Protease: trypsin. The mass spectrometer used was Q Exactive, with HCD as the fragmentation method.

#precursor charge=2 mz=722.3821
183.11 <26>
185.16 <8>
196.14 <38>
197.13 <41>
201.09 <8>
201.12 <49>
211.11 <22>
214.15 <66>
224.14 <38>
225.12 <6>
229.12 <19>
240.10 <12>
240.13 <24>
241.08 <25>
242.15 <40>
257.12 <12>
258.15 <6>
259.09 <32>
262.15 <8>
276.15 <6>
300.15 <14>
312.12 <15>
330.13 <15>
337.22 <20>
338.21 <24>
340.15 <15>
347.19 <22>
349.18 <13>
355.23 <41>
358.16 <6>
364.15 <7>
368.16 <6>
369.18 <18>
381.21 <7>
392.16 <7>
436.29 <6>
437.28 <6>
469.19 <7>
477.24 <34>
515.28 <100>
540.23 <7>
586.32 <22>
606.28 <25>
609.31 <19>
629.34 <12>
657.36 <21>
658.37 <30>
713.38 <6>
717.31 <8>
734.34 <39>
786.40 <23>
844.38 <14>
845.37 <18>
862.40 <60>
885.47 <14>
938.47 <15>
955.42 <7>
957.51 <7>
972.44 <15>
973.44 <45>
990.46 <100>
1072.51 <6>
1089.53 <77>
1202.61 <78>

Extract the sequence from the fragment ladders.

The uncharged mass of the precursor at m/z 722.3821 (2+) is 1442.750 Da.

With water plus a proton (19.018) as the starting point, the y ladder from the C-terminus reads:
y2 262.15: +243.13 = a mass that would fit D + K, or R + S
y3 349.18: +87.03 = S
y4 477.24: +128.06 = Q
y5 606.28: +129.04 = E
y6 734.34: +128.06 = Q
y7 862.40: +128.06 = Q
y8 990.46: +128.06 = Q
y9 1089.53: +99.07 = V
y10 1202.61: +113.08 = L/I
Remainder from the last y ion to MH+: 241.15 = a mass that would fit L/I + Q

b series, read from the N-terminus, beginning at a proton (1.007):
b2 242.15: +241.14 = a mass that would fit L/I + Q
b3 355.23: +113.08 = L/I

What the steps support is <241.14>LVQQQEQS<243.13>; they leave the rest open. I and L are not distinguished.

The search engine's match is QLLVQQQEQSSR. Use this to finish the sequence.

241.14 Da is QL, whose residues add up to 241.143.
243.13 Da is SR, whose residues add up to 243.133.
Total: 1442.748 Da calculated, 1442.750 Da from the precursor.

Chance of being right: 0.99
Assigned peaks: 214.15: a2+, 224.14: b2-H2O+, 225.12: b2-NH3+, 242.15: b2+, 257.12: int. QQ, 262.15: y2+, 337.22: b3-H2O+, 338.21: b3-NH3+, 349.18: y3+, 355.23: b3+, 436.29: b4-H2O+, 437.28: b4-NH3+, 477.24: y4+, 606.28: y5+, 713.38: p-H2O++, 717.31: y6-NH3+, 734.34: y6+, 845.37: y7-NH3+, 862.40: y7+, 972.44: y8-H2O+, 973.44: y8-NH3+, 990.46: y8+, 1072.51: y9-NH3+, 1089.53: y9+, 1202.61: y10+
Further peaks fit a co-eluting peptide: EVEEAVEAAPAAEK (2+, m/z 721.85): 229.12: b2+, 276.15: y2+, 347.19: y3+, 358.16: b3+, 515.28: y5+, 586.32: y6+, 657.36: y7+, 786.40: y8+, 885.47: y9+